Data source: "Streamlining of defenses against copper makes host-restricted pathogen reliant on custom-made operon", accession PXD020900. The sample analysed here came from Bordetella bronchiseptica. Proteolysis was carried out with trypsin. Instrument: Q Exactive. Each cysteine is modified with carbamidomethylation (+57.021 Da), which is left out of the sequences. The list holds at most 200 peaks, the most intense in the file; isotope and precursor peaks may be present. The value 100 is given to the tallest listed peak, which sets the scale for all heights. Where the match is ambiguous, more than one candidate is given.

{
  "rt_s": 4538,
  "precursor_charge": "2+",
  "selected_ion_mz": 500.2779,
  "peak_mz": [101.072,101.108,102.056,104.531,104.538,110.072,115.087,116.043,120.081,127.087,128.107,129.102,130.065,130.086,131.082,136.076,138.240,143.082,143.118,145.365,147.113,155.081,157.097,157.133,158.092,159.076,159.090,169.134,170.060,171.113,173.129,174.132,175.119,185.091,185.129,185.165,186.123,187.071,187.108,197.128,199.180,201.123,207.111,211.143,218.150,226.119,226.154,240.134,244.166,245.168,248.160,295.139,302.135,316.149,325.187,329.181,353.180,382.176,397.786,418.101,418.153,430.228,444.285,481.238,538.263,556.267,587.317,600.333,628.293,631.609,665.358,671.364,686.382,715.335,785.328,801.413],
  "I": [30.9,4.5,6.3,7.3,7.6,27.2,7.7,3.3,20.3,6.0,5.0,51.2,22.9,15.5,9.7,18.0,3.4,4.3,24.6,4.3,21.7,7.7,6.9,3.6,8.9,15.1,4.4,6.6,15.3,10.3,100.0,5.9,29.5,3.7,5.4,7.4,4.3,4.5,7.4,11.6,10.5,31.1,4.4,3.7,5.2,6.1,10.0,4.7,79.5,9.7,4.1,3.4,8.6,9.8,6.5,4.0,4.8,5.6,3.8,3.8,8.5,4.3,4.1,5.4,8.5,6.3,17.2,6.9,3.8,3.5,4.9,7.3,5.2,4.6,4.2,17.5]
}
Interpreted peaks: 147.113 is y1 +K; 244.166 is y2 +P; 430.228 is y4 +AD; 600.333 is y6 +GL; 671.364 is y7 +A; 201.123 is b2 +SL; 329.181 is b3 +Q; 129.102 is y1-18; 130.086 is y1-17; 226.154 is y2-18; 173.129 is a2; 101.072 is imm. Q; 101.108 is imm. K; 174.132 is a2+i; 245.168 is y2+i
Best candidate: SLQAGLADPK (prob. 99%)
Mods: none; Elemental formula: C43H74N12O15; Calculated mass: 998.5397 Da; Mass error: +1.6 ppm; Bonds covered: 6 of 9; Species: Bordetella bronchiseptica; Residues whose order the peaks leave open: S1-L2, G5-L6, A7-D8